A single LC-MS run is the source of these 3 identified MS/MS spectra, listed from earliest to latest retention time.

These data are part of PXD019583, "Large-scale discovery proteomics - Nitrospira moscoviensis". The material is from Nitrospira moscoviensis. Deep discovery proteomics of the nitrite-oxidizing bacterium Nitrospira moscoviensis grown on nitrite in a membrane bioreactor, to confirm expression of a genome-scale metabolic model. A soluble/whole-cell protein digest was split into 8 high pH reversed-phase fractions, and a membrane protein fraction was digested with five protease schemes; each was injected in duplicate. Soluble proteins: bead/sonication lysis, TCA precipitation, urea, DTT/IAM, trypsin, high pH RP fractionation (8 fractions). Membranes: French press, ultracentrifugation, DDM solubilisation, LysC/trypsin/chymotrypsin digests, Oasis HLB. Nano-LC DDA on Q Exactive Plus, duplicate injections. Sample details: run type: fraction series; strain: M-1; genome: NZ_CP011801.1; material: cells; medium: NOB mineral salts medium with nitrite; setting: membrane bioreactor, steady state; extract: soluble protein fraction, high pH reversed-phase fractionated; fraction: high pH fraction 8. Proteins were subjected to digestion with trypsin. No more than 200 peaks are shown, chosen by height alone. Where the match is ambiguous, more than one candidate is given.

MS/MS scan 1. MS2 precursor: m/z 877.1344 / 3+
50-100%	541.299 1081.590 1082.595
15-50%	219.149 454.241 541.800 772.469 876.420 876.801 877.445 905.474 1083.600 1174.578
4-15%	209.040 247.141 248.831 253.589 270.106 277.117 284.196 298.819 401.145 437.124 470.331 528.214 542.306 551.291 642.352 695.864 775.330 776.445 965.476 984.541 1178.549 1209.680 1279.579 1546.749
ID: REPAPPKEPGDMIKPPDNVLASLR via the M+2 peak
Match confidence: probable
Chemical formula: C115H191N33O35S
Backbone bonds with an ion: 9 of 23
Interpreted peaks: 1081.590 y10, 541.299 y10²⁺, 1082.595 y10 13C, 541.800 y10²⁺ 13C, 1083.600 y10 13C2, 454.241 b4, 1174.578 b11, 772.469 y7, 905.474 b8, 1209.680 y11, 776.445 b7, 401.145 int(PGDM), 984.541 y9, 270.106 int(PGD), 542.306 y10²⁺ 13C2, 284.196 int(VLA), 551.291 b5

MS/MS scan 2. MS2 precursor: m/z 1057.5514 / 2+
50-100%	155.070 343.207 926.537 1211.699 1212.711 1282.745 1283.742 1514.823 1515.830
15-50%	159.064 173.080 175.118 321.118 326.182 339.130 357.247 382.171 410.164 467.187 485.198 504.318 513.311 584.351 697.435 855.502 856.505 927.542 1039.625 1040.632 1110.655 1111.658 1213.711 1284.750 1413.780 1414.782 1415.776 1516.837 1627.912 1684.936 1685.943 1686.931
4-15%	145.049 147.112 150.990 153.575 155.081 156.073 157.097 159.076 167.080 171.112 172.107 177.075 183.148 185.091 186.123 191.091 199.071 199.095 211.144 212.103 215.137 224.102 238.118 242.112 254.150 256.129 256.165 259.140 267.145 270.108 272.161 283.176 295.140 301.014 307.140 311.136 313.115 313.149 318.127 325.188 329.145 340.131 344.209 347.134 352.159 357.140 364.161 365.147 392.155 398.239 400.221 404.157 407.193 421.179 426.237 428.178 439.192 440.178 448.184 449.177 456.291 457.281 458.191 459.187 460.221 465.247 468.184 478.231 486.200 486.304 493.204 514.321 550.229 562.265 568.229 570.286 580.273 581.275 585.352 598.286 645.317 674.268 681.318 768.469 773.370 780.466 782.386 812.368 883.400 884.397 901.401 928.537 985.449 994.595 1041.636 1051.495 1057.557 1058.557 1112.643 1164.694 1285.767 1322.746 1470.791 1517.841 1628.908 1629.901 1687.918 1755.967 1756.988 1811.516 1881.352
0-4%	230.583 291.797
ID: DGPSAGITMATAIASALAGIPAR via the M+2 peak
Match confidence: probable
Chemical formula: C90H154N26O30S
Backbone bonds with an ion: 19 of 22
Interpreted peaks: 1515.830 y16 13C, 1514.823 y16, 343.207 y3, 1282.745 y14, 926.537 y10, 1211.699 y13, 1283.742 y14 13C, 1212.711 y13 13C, 1685.943 y18 13C, 1516.837 y16 13C2, 1110.655 y12, 1414.782 y15 13C, 1684.936 y18, 1039.625 y11, 1413.780 y15, 467.187 b6-H2O, 927.542 y10 13C, 1040.632 y11 13C, 855.502 y9, 410.164 b5-H2O, 175.118 y1, 339.130 b4-H2O, 1111.658 y12 13C, 513.311 y5, 485.198 b6, 1284.750 y14 13C2, 584.351 y6, 1415.776 y15 13C2, 326.182 y3-NH3, 856.505 y9 13C, 697.435 y7, 1213.711 y13 13C2, 1627.912 y17, 357.140 b4, 1517.841 y16 13C3, 313.149 int(GPSA), 1628.908 y17 13C, 344.209 y3 13C, 598.286 b7, 768.469 y8, 428.178 b5, 270.108 b3, 167.080 int(PS-H2O), 580.273 b7-H2O, 928.537 y10 13C2, 242.112 a3, 883.400 b10-H2O, 585.352 y6 13C, 1755.967 y19, 155.081 int(GP), 238.118 int(PSA-H2O), 1629.901 y17 13C2, 681.318 b8-H2O, 581.275 b7-H2O 13C, 812.368 b9-H2O, 901.401 b10, 256.129 int(PSA), 157.097 int(PS-CO), 570.286 a7, 185.091 int(PS), 329.145 a4, 183.148 int(IP-CO), 215.137 int(IT), 211.144 int(IP), 884.397 b10-H2O 13C, 456.291 y4, 159.076 int(SA), 1041.636 y11 13C2, 486.200 b6 13C, 171.112 int(GI), 254.150 int(GIT-H2O), 272.161 int(GIT), 256.165 int(AIA), 340.131 b4-H2O 13C

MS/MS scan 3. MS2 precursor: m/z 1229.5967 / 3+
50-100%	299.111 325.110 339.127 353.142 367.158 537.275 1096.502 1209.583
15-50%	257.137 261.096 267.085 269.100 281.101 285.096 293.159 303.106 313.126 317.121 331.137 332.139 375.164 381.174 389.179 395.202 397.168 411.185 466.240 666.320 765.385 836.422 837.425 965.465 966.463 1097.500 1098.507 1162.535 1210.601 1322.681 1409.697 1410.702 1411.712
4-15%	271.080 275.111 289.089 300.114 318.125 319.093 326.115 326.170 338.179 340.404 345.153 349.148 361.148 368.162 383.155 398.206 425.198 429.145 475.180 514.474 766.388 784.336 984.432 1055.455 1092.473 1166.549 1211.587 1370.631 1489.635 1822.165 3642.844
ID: GLSTAVGDEGGFAP(ox)DLQSNEEALSLIMEAVEAAGYR via the M+3 peak
Match confidence: probable
Chemical formula: C157H247N41O59S
Backbone bonds with an ion: 14 of 35
Interpreted peaks: 1096.502 y10, 1209.583 y11, 537.275 y5, 836.422 y8, 1409.697 y13, 1097.500 y10 13C, 395.202 y3, 765.385 y7, 965.465 y9, 666.320 y6, 1410.702 y13 13C, 466.240 y4, 966.463 y9 13C, 389.179 int(GFAP(ox)), 1322.681 y12, 1098.507 y10 13C2, 837.425 y8 13C, 1162.535 b13, 1411.712 y13 13C2, 766.388 y7 13C, 338.179 y2, 1370.631 y25²⁺